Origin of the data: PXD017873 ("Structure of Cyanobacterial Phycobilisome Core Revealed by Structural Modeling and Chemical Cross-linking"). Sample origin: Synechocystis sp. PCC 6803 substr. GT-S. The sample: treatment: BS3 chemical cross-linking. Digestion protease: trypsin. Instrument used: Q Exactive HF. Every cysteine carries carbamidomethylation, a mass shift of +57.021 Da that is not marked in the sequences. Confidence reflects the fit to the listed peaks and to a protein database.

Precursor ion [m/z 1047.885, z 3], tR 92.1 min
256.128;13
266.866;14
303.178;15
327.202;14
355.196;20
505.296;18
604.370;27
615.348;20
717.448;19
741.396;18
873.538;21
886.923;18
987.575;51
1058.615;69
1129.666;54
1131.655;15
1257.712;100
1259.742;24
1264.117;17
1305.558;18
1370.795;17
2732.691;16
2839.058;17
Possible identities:
1) GTPVFIGSGADEDNIGQLIQAANGVIVASSLK [fairly high]
Bonds covered: 11 of 31 | Protein match: Photosystem I biogenesis protein BtpA (btpA, P72966) | Protein positions: 210-241 | Neutral mass: 3140.633 Da | Stretches of unproven order: G1-P3, F5-I6, G7-L18, Q20-A21, G24-V25, A28-K32
Peak annotations: 256.128 b3; 327.202 a4; 355.196 b4; 505.296 y5; 604.370 y6; 615.348 b6; 717.448 y7; 741.396 b8-18; 873.538 y9; 987.575 y10; 1058.615 y11; 1257.712 y13; 1370.795 y14